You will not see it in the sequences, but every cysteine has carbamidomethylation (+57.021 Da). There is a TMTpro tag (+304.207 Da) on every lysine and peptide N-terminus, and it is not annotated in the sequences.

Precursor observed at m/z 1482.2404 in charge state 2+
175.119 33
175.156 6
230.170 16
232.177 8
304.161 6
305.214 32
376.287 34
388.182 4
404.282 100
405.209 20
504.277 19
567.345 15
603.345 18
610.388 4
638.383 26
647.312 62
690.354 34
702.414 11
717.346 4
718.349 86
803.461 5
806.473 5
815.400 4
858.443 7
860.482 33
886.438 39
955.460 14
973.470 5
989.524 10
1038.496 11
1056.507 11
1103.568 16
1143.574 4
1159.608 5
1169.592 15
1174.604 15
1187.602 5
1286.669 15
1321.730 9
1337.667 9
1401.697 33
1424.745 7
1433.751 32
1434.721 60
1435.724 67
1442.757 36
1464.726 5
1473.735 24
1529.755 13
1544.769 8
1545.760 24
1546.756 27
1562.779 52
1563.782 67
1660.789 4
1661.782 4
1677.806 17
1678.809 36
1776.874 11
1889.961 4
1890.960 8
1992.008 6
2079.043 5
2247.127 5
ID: VY[Phospho]APASTLVDQPYANEGTVVVTER
Match probability: 0.99
Mods: phosphorylation on Y2 | Formula: C122[13C]7H205N30[15N]2O45P | Calculated mass: 2962.4650 Da | Precursor error: +0.4 ppm | Matched intensity: 82% | Backbone bonds with an ion: 23 of 23 | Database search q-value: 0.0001 | Protein match: Desmoglein-2 (DSG2, Q14126) | Residues: 967-990 | Precursor neutral mass: 2962.466 Da | Order taken from the database: none
Assigned peaks: 175.119 y1, 304.161 y2, 305.214 cleaved tag, 376.287 a1, 388.182 y3-NH3, 404.282 b1, 405.209 y3, 504.277 y4, 603.345 y5, 647.312 b2, 690.354 a3, 702.414 y6, 718.349 b3, 803.461 y7, 815.400 b4, 858.443 a5, 860.482 y8, 886.438 b5, 955.460 b6-H2O, 973.470 b6, 989.524 y9, 1056.507 b7-H2O, 1103.568 y10, 1159.608 a8, 1169.592 b8-H2O, 1174.604 y11, 1187.602 b8, 1286.669 b9, 1337.667 y12, 1401.697 b10, 1434.721 y13, 1435.724 y13 isotope, 1473.735 p-NH3^2, 1529.755 b11, 1544.769 y14-H2O, 1545.760 y14-NH3, 1546.756 y14-NH3 isotope, 1562.779 y14, 1563.782 y14 isotope, 1660.789 y15-NH3, 1661.782 y15-NH3 isotope, 1677.806 y15, 1776.874 y16, 1889.961 y17, 1890.960 y17 isotope

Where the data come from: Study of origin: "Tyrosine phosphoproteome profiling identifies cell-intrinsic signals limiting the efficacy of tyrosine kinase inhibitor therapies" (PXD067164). The sample is from Homo sapiens. For digestion, trypsin was used. Acquired on Orbitrap Exploris 480 with HCD.